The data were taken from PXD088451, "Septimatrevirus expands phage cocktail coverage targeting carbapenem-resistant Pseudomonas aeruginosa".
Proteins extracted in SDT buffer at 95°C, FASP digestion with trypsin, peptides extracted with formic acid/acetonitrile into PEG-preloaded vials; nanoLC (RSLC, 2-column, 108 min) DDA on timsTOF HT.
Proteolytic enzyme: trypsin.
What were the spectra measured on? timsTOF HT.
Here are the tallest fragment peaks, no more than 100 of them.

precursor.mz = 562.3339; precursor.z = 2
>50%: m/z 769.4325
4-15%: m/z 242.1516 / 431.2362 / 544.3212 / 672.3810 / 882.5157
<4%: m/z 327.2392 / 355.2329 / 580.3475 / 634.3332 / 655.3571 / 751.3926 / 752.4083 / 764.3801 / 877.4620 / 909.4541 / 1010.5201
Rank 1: AGLLPQLGAGAR (0.90)
Mods: none
Theoretical neutral mass: 1122.6509 Da
Precursor mass error: +2.0 ppm
Cleavages seen: 5 of 11
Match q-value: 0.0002
Precursor neutral mass: 1122.653 Da
Ion assignments: 769.4325 [y8]; 882.5157 [y9]; 672.3810 [y7]; 242.1516 [b3]; 544.3212 [y6]; 431.2362 [y5]; 327.2392 [a4]; 752.4083 [y8-NH3]; 355.2329 [b4]; 655.3571 [y7-NH3]; 580.3475 [b6]